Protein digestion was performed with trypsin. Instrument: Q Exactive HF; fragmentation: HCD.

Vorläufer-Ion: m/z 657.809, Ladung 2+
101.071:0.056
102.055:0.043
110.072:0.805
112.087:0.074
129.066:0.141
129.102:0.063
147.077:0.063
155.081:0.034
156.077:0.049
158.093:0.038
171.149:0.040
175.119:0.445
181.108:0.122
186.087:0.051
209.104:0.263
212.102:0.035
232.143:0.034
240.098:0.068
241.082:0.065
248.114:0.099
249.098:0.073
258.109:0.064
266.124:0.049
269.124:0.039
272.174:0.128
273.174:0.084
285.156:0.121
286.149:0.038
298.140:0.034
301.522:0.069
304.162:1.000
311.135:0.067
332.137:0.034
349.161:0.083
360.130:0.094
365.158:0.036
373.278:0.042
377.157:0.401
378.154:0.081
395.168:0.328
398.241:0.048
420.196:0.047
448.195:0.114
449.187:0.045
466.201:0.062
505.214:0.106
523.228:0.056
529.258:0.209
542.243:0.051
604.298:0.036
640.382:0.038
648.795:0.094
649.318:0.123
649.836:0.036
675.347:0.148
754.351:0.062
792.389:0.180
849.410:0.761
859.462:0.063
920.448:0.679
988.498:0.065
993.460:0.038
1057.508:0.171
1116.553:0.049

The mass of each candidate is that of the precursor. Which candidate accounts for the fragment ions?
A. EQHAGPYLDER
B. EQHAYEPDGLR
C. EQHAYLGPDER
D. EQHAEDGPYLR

Option A.

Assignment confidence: 0.99
Annotation:
101.071 immonium Q
102.055 a1
110.072 immonium H
112.087 immonium R-NH3
129.066 int AG
155.081 int GP
158.093 y1-NH3
175.119 y1
181.108 int HA-CO
209.104 int HA
240.098 b2-H2O
241.082 b2-NH3
258.109 b2
266.124 int QH
286.149 y2-H2O
304.162 y2
377.157 b3-H2O
395.168 b3
448.195 b4-H2O
466.201 b4
505.214 b5-H2O
523.228 b5
529.258 y9 2+
792.389 y6
849.410 y7
920.448 y8
1057.508 y9